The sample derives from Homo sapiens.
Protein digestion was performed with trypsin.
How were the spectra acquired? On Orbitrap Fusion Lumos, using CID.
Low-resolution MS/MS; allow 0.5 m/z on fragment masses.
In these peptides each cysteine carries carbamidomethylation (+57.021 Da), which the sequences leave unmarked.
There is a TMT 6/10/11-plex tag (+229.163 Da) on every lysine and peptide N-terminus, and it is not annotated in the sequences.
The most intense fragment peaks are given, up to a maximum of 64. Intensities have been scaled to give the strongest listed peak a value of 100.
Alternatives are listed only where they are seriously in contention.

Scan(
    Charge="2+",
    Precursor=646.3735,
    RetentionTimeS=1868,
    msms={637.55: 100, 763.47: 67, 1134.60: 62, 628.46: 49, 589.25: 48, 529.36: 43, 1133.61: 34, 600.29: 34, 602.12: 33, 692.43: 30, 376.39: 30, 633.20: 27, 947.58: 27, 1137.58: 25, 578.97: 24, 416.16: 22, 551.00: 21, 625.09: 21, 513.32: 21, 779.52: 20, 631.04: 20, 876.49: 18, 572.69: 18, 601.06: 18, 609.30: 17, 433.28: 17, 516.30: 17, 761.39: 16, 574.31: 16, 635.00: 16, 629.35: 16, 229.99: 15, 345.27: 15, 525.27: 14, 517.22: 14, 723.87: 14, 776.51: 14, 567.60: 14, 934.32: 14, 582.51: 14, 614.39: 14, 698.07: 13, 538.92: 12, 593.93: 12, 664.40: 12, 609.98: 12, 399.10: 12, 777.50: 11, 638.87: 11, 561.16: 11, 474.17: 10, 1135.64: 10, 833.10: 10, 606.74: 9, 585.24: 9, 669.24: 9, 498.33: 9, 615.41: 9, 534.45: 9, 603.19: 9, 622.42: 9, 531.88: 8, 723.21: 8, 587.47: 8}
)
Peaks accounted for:
376.39  y1
513.32  y2
600.29  y3
763.47  y4
876.49  y5
947.58  y6
345.27  b1
416.16  b2
529.36  b3
692.43  b4
779.52  b5
761.39  b5-H2O
664.40  a4
637.55  precursor-H2O^2
Best candidate: DAIYSHK (99%)
Elemental formula: C53[13C]8H96N12[15N]2O16; Calculated mass: 1290.7338 Da; Backbone bonds with an ion: 6 of 6; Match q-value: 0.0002; From protein: Zinc finger CCCH-type antiviral protein 1 (ZC3HAV1, Q7Z2W4); Neutral mass: 1290.732 Da; Residues the ladder does not order: none